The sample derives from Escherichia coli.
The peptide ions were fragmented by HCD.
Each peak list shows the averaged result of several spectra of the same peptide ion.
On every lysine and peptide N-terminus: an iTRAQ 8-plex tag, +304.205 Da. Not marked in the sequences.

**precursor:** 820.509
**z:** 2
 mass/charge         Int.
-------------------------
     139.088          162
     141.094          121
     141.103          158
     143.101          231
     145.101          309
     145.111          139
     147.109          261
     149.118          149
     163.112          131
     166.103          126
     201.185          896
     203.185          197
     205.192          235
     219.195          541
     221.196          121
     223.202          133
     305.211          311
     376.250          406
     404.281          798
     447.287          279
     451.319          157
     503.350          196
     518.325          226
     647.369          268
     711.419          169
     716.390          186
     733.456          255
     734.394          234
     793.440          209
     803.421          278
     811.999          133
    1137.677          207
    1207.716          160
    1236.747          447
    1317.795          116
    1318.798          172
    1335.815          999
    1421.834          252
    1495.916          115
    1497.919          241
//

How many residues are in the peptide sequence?
The peptide has 9 residues.

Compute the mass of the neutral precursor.
From (m/z − 1.00728) × 2 we get 1639.003 Da.

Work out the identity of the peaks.
y1 +K = 451.319, y4 +PGQ = 733.456, y7 +TFR = 1137.677, y8 +V = 1236.747, b1 +V = 404.281, b2 +V = 503.350, precursor-NH3++ = 811.999, tag ion = 305.211

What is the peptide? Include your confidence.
{"VVTFRPGQK": "almost certain"}

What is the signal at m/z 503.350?
Identity of m/z 503.350: b2 - the first 2 residues (VV), charge 1+.

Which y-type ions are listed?
y1, y4, y7 and y8.

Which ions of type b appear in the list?
b1 and b2.